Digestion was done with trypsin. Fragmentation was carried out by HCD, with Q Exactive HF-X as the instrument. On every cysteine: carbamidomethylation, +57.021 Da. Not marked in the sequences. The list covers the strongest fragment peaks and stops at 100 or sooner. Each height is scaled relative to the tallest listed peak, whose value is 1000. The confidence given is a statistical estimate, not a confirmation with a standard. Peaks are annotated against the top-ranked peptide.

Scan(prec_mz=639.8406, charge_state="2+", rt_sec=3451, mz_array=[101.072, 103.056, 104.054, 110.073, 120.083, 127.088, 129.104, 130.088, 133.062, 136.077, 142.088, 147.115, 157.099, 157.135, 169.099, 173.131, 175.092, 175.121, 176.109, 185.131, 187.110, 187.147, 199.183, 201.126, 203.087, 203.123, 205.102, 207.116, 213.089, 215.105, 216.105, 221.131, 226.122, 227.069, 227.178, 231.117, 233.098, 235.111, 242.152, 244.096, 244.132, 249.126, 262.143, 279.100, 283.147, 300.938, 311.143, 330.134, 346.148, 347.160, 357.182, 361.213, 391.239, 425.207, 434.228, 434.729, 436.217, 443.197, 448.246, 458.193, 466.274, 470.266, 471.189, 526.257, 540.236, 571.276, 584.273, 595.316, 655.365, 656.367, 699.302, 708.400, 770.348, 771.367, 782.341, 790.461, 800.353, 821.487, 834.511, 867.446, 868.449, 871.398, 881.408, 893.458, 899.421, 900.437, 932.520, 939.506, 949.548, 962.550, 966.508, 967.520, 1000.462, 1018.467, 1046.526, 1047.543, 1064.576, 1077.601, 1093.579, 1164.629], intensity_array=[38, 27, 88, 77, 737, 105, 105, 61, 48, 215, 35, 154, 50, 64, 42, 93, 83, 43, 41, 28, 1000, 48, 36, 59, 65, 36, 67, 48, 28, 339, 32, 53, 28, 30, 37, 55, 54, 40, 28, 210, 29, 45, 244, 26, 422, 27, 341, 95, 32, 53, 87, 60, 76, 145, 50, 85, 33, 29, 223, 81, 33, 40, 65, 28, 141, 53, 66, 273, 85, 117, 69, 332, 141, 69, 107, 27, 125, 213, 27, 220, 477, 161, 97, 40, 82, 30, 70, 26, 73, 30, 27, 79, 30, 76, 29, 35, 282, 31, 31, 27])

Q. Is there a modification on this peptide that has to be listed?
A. Nope.

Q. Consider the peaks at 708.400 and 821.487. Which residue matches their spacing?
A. Gap of 113.087 observed, consistent with residue mass 113.084 for leucine or isoleucine (L/I).

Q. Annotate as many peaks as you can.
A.
147.115,y1
262.143,y2
361.213,y3
448.246,y4
595.316,y5
708.400,y6
821.487,y7
949.548,y8
1064.576,y9
215.105,b2
330.134,b3
458.193,b4
571.276,b5
129.104,y1-H2O
130.088,y1-NH3
244.132,y2-H2O
932.520,y8-NH3
466.274,y8-H2O²⁺
1047.543,y9-NH3
187.110,a2
199.183,int LL-CO
207.116,int FS-CO
227.178,int LL
235.111,int FS
242.152,int QL
244.096,int DQ
357.182,int DQL
470.266,int DQLL
101.072,imm(Q)
120.083,imm(F)

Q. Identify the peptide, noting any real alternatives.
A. DVDQLLFSVDK
Posterior probability: 0.99

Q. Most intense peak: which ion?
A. The peak at m/z 187.110 comes from a2, that is, the first 2 residues (DV), charge 1+, minus CO.

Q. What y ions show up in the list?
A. y1, y2, y3, y4, y5, y6, y7, y8 and y9.

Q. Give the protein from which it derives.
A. Chaperone protein DnaK (dnaK, A0AAW8R8X6, Carnobacterium divergens), residues 509 to 519 (shared; other genes: 1).